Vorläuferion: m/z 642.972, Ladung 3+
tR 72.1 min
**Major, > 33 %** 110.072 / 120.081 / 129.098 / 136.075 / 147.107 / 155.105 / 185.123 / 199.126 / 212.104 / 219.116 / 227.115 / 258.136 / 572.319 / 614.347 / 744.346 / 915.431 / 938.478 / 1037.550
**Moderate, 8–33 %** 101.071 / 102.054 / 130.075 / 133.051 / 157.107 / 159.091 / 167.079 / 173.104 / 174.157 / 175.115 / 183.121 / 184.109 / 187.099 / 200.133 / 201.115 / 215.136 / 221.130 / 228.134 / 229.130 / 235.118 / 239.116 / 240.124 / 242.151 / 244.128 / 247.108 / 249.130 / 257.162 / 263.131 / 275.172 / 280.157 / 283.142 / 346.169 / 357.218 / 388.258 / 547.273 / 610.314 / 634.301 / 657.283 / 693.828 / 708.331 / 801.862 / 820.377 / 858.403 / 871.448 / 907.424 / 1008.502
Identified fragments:
y2 275.172
y3 388.258
y5 614.347
y7 871.448
y8 1008.502
y11^2 693.828
y12^2 744.346
y13^2 801.862
y14^2 858.403
y15^2 915.431
b2 212.104
b11^2 657.283
y2-H2O 257.162
a2 184.109
immonium Q 101.071
immonium E 102.054
immonium H 110.072
immonium F 120.081
Peptide candidates:
1. PNLDTC(cam)AFHEQPELQK - 99%
Formula: C83H127N23O28S | Calculated mass: 1925.8942 Da | Explained intensity: 32% | Backbone bonds with an ion: 10 of 15 | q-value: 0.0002 | Neutral mass: 1925.894 Da | Specificity: one end was not made by the enzyme

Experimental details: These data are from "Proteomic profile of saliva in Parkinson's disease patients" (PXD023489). Species sampled: Homo sapiens. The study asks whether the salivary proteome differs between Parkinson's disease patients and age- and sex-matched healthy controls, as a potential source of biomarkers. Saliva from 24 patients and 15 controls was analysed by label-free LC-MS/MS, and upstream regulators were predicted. Sample details: material: saliva. Digestion of the proteins employed trypsin. For these measurements the instrument was Q Exactive.